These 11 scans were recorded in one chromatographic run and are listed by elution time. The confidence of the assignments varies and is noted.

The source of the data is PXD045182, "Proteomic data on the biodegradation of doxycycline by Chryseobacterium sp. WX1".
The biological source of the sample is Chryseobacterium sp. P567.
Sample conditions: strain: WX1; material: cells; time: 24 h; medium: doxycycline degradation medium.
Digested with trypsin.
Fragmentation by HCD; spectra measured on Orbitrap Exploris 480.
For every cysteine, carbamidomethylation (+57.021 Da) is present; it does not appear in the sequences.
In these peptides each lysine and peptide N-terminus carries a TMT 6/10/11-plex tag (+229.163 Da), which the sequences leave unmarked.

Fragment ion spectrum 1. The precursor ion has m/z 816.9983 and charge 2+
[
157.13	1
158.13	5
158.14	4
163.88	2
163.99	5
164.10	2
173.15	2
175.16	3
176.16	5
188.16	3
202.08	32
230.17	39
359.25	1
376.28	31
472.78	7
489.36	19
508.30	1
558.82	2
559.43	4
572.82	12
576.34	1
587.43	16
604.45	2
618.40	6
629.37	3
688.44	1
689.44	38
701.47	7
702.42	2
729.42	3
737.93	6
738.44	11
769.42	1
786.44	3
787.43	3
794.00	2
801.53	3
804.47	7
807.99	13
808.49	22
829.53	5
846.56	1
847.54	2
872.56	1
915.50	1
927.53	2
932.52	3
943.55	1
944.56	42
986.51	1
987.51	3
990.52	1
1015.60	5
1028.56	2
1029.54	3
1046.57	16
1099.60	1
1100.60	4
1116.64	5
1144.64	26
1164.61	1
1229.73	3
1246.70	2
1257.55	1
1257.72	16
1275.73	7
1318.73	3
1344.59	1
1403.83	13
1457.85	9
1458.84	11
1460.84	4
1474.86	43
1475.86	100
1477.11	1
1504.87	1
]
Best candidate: KNQDAEIK [99%]
Formula: C63[13C]12H128N15[15N]3O21
Calculated mass: 1631.9815 Da
Bond coverage: 7 of 7
Precursor neutral mass: 1631.982 Da
Matched peaks: 376.28 y(1), 489.36 y(2), 618.40 y(3), 689.44 y(4), 804.47 y(5), 932.52 y(6), 1046.57 y(7), 587.43 b(1), 701.47 b(2), 829.53 b(3), 944.56 b(4), 472.78 b(4)²⁺, 1015.60 b(5), 508.30 b(5)²⁺, 1144.64 b(6), 572.82 b(6)²⁺, 1257.72 b(7), 629.37 b(7)²⁺, 359.25 y(1)-NH3, 787.43 y(5)-NH3, 915.50 y(6)-NH3, 1028.56 y(7)-H2O, 1029.54 y(7)-NH3, 927.53 b(4)-NH3, 559.43 a(1), 801.53 a(3), 1116.64 a(6), 1229.73 a(7), 807.99 parent-H2O²⁺, 808.49 parent-NH3²⁺, 230.17 whole tag

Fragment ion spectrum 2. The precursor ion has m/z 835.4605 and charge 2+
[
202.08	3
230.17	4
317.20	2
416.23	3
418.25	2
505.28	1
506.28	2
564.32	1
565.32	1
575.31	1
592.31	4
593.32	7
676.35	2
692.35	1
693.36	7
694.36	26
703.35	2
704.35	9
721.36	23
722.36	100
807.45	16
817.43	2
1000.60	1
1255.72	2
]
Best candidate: QSGSDAVTVGYK [60%]
Precursor neutral mass: 1668.906 Da
Matched peaks: 704.35 b(5), 230.17 whole tag

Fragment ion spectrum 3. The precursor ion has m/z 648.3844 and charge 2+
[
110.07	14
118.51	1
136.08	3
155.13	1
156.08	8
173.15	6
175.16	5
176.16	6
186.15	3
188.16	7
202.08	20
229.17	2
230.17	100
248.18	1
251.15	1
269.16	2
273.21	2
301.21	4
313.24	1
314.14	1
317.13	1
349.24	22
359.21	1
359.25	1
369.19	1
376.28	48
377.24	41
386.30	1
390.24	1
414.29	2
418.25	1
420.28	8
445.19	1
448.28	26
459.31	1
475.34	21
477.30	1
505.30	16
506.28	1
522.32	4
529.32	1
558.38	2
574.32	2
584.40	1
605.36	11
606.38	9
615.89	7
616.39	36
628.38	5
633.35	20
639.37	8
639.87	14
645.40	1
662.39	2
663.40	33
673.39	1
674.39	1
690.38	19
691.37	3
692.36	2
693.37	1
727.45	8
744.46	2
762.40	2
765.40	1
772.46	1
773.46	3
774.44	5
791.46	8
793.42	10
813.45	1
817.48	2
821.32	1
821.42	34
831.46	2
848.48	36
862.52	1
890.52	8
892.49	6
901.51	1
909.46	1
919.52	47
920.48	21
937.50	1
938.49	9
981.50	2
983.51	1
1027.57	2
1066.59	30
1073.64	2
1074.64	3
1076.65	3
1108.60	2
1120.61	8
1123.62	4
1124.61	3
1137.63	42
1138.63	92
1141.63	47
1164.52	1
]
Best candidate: FAGQGMVK [90%]
Formula: C53[13C]8H100N12[15N]2O14S
Calculated mass: 1294.7473 Da
Bond coverage: 7 of 7
Precursor neutral mass: 1294.754 Da
Matched peaks: 376.28 y(1), 475.34 y(2), 606.38 y(3), 663.40 y(4), 791.46 y(5), 848.48 y(6), 919.52 y(7), 377.24 b(1), 448.28 b(2), 505.30 b(3), 633.35 b(4), 690.38 b(5), 821.42 b(6), 920.48 b(7), 359.25 y(1)-NH3, 645.40 y(4)-H2O, 774.44 y(5)-NH3, 831.46 y(6)-NH3, 349.24 a(1), 420.28 a(2), 477.30 a(3), 605.36 a(4), 793.42 a(6), 892.49 a(7), 639.37 parent-H2O²⁺, 639.87 parent-NH3²⁺, 314.14 int. AGQG, 317.13 int. QGM, 230.17 whole tag

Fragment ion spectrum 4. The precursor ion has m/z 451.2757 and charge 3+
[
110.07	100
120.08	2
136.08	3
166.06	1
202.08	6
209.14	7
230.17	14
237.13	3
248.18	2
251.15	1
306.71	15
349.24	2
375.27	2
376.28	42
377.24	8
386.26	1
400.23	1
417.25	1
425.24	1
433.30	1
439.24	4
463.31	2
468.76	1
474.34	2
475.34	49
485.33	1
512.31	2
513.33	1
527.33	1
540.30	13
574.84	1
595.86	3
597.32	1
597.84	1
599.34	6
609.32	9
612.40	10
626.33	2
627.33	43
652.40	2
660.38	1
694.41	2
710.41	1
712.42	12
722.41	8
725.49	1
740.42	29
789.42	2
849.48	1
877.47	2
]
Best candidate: FYSLHVK [99%]
Formula: C60[13C]8H104N12[15N]2O14
Calculated mass: 1350.8066 Da
Bond coverage: 6 of 6
Precursor neutral mass: 1350.805 Da
Matched peaks: 376.28 y(1), 475.34 y(2), 612.40 y(3), 306.71 y(3)²⁺, 725.49 y(4), 377.24 b(1), 540.30 b(2), 627.33 b(3), 740.42 b(4), 877.47 b(5), 439.24 b(5)²⁺, 609.32 b(3)-H2O, 722.41 b(4)-H2O, 349.24 a(1), 512.31 a(2), 599.34 a(3), 712.42 a(4), 849.48 a(5), 209.14 int. HV-CO, 237.13 int. HV, 251.15 int. LH, 110.07 imm(H), 120.08 imm(F), 136.08 imm(Y), 230.17 whole tag

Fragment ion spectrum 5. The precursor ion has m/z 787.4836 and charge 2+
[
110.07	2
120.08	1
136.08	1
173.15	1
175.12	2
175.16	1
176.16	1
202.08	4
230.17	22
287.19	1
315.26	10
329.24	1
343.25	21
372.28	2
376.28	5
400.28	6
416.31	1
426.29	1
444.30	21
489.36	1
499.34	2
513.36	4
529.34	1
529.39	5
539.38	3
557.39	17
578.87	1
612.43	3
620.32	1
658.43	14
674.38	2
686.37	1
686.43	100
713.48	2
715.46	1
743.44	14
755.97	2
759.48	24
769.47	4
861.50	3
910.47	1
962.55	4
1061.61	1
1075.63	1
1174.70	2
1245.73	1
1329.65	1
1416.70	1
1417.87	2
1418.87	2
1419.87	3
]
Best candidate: VAIVTGGGSGLGK [90%]
Formula: C64[13C]8H126N16[15N]2O20
Calculated mass: 1572.9605 Da
Bond coverage: 6 of 12
Precursor neutral mass: 1572.953 Da
Matched peaks: 376.28 y(1), 861.50 y(8), 962.55 y(9), 1061.61 y(10), 1174.70 y(11), 1245.73 y(12), 329.24 b(1), 400.28 b(2), 513.36 b(3), 612.43 b(4), 713.48 b(5), 372.28 a(2), 230.17 whole tag

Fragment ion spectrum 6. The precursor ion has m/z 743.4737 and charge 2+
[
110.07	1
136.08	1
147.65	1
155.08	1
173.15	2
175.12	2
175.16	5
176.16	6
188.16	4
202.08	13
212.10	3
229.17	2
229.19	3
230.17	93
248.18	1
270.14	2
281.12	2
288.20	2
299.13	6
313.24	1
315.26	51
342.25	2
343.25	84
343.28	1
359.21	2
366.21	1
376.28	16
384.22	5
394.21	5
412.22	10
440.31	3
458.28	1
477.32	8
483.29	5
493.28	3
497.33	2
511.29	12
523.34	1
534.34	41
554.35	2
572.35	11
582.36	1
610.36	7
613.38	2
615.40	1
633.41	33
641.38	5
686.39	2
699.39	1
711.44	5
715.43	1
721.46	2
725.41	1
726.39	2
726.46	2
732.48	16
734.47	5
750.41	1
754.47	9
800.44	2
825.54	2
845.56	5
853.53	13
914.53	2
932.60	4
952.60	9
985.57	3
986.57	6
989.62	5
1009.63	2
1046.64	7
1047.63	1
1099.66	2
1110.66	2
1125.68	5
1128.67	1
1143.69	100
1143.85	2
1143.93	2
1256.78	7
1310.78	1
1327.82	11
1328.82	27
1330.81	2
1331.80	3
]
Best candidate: LPGGSLVVGTK [99%]
Formula: C62[13C]8H122N14[15N]2O18
Calculated mass: 1484.9332 Da
Bond coverage: 10 of 10
From protein: TonB-dependent receptor (EU348_17185, A0A411DR24)
Precursor neutral mass: 1484.933 Da
Matched peaks: 376.28 y(1), 477.32 y(2), 534.34 y(3), 633.41 y(4), 732.48 y(5), 845.56 y(6), 932.60 y(7), 989.62 y(8), 1046.64 y(9), 1143.69 y(10), 572.35 y(10)²⁺, 343.25 b(1), 440.31 b(2), 497.33 b(3), 554.35 b(4), 641.38 b(5), 754.47 b(6), 853.53 b(7), 952.60 b(8), 1009.63 b(9), 615.40 y(4)-H2O, 1125.68 y(10)-H2O, 315.26 a(1), 613.38 a(5), 825.54 a(7), 734.47 parent-H2O²⁺, 155.08 int. PG, 212.10 int. PGG, 299.13 int. PGGS, 412.22 int. PGGSL, 511.29 int. PGGSLV, 230.17 whole tag

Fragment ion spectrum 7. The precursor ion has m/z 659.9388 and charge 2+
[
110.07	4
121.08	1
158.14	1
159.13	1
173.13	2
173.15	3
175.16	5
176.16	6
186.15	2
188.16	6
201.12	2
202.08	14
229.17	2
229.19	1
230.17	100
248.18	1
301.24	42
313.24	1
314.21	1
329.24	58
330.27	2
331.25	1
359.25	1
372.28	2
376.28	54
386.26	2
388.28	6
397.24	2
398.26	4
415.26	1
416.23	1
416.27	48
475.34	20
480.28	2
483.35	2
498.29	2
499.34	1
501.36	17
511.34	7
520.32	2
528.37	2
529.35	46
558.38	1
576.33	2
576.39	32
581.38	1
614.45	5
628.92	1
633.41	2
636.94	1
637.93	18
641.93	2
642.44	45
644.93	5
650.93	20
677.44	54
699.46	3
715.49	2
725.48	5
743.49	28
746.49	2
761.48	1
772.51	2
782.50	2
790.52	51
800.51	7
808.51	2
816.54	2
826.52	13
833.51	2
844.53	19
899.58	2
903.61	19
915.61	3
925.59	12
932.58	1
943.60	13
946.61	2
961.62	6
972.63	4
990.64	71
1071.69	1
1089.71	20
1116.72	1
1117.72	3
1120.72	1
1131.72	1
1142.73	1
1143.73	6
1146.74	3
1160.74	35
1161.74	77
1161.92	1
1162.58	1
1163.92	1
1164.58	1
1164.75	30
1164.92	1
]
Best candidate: VSILTTVK [99%]
Formula: C55[13C]8H113N11[15N]2O16
Calculated mass: 1317.8637 Da
Bond coverage: 7 of 7
From protein: Transcription elongation factor GreA (greA, A0A1Z3W8L1)
Precursor neutral mass: 1317.863 Da
Matched peaks: 376.28 y(1), 475.34 y(2), 576.39 y(3), 677.44 y(4), 790.52 y(5), 903.61 y(6), 990.64 y(7), 329.24 b(1), 416.27 b(2), 529.35 b(3), 642.44 b(4), 743.49 b(5), 844.53 b(6), 943.60 b(7), 359.25 y(1)-NH3, 558.38 y(3)-H2O, 772.51 y(5)-H2O, 972.63 y(7)-H2O, 398.26 b(2)-H2O, 511.34 b(3)-H2O, 725.48 b(5)-H2O, 826.52 b(6)-H2O, 925.59 b(7)-H2O, 301.24 a(1), 388.28 a(2), 501.36 a(3), 614.45 a(4), 715.49 a(5), 816.54 a(6), 915.61 a(7), 650.93 parent-H2O²⁺, 173.13 int. SI-CO, 201.12 int. SI, 314.21 int. SIL, 415.26 int. SILT, 230.17 whole tag

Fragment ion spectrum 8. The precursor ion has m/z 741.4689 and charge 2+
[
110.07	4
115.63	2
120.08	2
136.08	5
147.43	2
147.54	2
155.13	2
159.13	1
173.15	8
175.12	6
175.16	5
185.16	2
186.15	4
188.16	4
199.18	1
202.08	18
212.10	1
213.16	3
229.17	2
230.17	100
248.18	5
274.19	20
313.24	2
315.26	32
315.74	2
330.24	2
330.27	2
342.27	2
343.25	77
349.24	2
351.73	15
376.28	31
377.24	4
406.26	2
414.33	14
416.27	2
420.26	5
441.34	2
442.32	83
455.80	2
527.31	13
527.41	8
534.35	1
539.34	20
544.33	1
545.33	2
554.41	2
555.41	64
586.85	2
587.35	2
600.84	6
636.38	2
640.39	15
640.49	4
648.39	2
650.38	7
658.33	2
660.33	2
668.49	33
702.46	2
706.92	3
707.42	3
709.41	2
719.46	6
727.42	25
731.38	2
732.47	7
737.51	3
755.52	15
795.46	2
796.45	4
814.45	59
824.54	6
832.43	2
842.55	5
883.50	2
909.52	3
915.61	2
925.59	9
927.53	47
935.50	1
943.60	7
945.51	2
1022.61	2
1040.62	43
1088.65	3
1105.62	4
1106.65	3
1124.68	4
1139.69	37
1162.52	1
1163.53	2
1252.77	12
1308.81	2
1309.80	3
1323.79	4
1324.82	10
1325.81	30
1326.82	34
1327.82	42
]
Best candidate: LVIISSTYK [99%]
Formula: C64[13C]8H122N12[15N]2O18
Calculated mass: 1480.9271 Da
Bond coverage: 8 of 8
From protein: Alpha/beta hydrolase (EU348_21040, A0A411DT76)
Precursor neutral mass: 1480.923 Da
Matched peaks: 376.28 y(1), 539.34 y(2), 640.39 y(3), 727.42 y(4), 814.45 y(5), 927.53 y(6), 1040.62 y(7), 1139.69 y(8), 343.25 b(1), 442.32 b(2), 555.41 b(3), 668.49 b(4), 755.52 b(5), 842.55 b(6), 943.60 b(7), 709.41 y(4)-H2O, 796.45 y(5)-H2O, 909.52 y(6)-H2O, 1022.61 y(7)-H2O, 737.51 b(5)-H2O, 824.54 b(6)-H2O, 925.59 b(7)-H2O, 1088.65 b(8)-H2O, 315.26 a(1), 414.33 a(2), 527.41 a(3), 915.61 a(7), 732.47 parent-H2O²⁺, 185.16 int. VI-CO, 213.16 int. VI, 136.08 imm(Y), 230.17 whole tag

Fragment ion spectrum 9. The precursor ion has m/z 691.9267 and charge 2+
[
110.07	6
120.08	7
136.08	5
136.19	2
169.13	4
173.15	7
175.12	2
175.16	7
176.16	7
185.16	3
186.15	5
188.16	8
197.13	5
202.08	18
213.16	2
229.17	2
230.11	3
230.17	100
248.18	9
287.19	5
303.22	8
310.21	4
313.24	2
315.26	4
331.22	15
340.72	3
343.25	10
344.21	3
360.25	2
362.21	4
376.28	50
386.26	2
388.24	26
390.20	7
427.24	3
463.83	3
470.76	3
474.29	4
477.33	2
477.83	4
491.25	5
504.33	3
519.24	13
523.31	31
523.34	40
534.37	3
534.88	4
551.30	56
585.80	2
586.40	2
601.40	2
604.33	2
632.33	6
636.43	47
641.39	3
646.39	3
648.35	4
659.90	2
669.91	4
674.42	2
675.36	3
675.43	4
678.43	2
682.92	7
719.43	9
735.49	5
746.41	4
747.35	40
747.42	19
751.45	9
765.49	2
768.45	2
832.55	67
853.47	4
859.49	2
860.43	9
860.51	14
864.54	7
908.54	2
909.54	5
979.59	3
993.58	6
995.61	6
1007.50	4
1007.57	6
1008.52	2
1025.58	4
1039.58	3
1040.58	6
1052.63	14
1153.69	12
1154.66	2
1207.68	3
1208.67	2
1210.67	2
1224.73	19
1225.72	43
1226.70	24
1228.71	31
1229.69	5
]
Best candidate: TGYPVLFK [50%] / TGYPVIFK [50%]
Precursor neutral mass: 1381.839 Da
Matched peaks under the best match: 376.28 y(1), 523.34 y(2), 636.43 y(3), 735.49 y(4), 832.55 y(5), 995.61 y(6), 1052.63 y(7), 331.22 b(1), 388.24 b(2), 551.30 b(3), 648.35 b(4), 747.42 b(5), 860.51 b(6), 1007.57 b(7), 303.22 a(1), 360.25 a(2), 523.31 a(3), 719.43 a(5), 682.92 parent-H2O²⁺, 169.13 int. PV-CO, 185.16 int. VL-CO, 197.13 int. PV, 213.16 int. VL, 310.21 int. PVL, 120.08 imm(F), 136.08 imm(Y), 230.17 whole tag

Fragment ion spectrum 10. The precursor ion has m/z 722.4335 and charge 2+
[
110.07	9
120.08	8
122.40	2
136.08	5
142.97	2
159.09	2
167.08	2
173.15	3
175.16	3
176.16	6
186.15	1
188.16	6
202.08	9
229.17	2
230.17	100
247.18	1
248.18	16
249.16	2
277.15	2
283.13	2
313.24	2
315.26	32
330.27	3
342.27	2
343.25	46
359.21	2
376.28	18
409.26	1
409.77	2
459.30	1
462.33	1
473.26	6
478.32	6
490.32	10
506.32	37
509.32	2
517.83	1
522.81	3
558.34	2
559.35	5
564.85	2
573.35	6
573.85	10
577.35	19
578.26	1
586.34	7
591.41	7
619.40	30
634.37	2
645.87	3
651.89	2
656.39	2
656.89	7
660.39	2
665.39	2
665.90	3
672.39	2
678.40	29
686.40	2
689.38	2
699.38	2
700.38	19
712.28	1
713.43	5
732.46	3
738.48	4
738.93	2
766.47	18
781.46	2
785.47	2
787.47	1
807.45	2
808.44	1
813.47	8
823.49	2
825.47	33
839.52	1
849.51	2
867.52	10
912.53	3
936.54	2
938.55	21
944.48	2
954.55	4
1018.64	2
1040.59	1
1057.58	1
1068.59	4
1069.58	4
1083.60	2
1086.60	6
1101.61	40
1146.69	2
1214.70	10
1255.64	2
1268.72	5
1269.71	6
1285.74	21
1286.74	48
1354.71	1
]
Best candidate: IYLFTSNK [90%] / IYIFTSNK [10%]
Formula: C63[13C]8H112N12[15N]2O17
Calculated mass: 1442.8539 Da
Bond coverage: 7 of 7
Precursor neutral mass: 1442.852 Da
Matched peaks under the best match: 376.28 y(1), 490.32 y(2), 577.35 y(3), 678.40 y(4), 825.47 y(5), 938.55 y(6), 1101.61 y(7), 343.25 b(1), 506.32 b(2), 619.40 b(3), 766.47 b(4), 867.52 b(5), 954.55 b(6), 1068.59 b(7), 660.39 y(4)-H2O, 807.45 y(5)-H2O, 808.44 y(5)-NH3, 1083.60 y(7)-H2O, 849.51 b(5)-H2O, 936.54 b(6)-H2O, 315.26 a(1), 478.32 a(2), 591.41 a(3), 738.48 a(4), 839.52 a(5), 1040.59 a(7), 713.43 parent-H2O²⁺, 249.16 int. YL-CO, 277.15 int. YL, 120.08 imm(F), 136.08 imm(Y), 230.17 whole tag

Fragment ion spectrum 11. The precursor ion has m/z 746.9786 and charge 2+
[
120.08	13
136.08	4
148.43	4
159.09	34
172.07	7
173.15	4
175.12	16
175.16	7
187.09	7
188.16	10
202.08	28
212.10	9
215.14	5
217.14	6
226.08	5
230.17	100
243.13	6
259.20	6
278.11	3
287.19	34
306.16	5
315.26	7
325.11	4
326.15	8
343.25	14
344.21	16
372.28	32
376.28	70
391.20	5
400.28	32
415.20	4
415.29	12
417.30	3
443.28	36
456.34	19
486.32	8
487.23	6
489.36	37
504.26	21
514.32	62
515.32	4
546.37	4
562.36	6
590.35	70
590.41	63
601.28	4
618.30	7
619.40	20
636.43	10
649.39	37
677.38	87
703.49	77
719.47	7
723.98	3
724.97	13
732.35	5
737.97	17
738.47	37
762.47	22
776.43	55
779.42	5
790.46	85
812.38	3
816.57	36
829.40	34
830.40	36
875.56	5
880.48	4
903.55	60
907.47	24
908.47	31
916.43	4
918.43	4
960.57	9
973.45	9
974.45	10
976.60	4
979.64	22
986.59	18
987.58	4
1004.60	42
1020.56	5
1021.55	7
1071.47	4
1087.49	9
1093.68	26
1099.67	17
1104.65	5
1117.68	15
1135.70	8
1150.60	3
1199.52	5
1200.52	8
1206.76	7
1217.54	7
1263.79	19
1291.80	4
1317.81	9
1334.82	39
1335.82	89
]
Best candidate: GLNYILTLK [99%]
Formula: C65[13C]8H123N13[15N]2O17
Calculated mass: 1491.9430 Da
Bond coverage: 8 of 8
From protein: N-acetylmuramoyl-L-alanine amidase (EU348_12515, A0A411DU74)
Precursor neutral mass: 1491.943 Da
Matched peaks: 376.28 y(1), 489.36 y(2), 590.41 y(3), 703.49 y(4), 816.57 y(5), 979.64 y(6), 1093.68 y(7), 1206.76 y(8), 287.19 b(1), 400.28 b(2), 514.32 b(3), 677.38 b(4), 790.46 b(5), 903.55 b(6), 1004.60 b(7), 1117.68 b(8), 986.59 b(7)-H2O, 987.58 b(7)-NH3, 1099.67 b(8)-H2O, 259.20 a(1), 372.28 a(2), 486.32 a(3), 649.39 a(4), 762.47 a(5), 875.56 a(6), 976.60 a(7), 737.97 parent-H2O²⁺, 738.47 parent-NH3²⁺, 215.14 int. LT, 278.11 int. NY, 391.20 int. LNY, 136.08 imm(Y), 230.17 whole tag